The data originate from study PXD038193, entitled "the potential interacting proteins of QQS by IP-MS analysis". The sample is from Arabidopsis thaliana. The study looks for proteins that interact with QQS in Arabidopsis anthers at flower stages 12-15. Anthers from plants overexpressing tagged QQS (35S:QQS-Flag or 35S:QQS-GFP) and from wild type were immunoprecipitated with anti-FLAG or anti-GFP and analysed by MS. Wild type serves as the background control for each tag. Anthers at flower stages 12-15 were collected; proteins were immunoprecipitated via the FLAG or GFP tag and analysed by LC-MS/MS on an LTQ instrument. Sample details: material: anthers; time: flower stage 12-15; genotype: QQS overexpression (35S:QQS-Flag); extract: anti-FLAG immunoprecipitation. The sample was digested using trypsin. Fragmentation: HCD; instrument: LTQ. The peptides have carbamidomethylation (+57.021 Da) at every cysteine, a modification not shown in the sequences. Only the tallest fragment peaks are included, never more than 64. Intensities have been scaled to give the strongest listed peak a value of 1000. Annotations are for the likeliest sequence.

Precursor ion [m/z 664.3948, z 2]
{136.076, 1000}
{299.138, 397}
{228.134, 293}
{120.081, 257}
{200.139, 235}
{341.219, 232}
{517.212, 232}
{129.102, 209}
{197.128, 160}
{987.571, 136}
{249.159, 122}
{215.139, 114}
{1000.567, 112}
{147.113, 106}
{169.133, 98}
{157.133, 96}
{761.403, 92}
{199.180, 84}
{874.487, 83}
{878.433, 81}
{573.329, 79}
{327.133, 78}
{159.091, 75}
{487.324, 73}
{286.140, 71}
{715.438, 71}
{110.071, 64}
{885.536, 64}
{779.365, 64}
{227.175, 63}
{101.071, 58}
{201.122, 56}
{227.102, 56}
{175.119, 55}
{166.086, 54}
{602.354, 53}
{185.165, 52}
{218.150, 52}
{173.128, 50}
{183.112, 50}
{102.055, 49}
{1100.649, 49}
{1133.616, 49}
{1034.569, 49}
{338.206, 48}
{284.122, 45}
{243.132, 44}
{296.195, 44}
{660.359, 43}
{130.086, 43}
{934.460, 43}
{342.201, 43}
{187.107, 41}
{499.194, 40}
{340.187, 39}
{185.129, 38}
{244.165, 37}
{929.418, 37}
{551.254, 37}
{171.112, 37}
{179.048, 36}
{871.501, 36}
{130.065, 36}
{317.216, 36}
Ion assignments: y1 +K (147.113), y5 (573.329), y6 +S (660.359), y7 +T (761.403), y8 +L (874.487), y9 +L (987.571), y10 +I (1100.649), b2 +NL (228.134), b3 +I (341.219), y1-H2O (129.102), y1-NH3 (130.086), a2 (200.139), int(TSP) (286.140), int(PEL) (340.187), imm(E) (102.055)
Putative peptide: NLILLTSPELSK (0.99)
Modified residues: none | Mass error: -0.6 ppm | Measured neutral mass: 1326.775 Da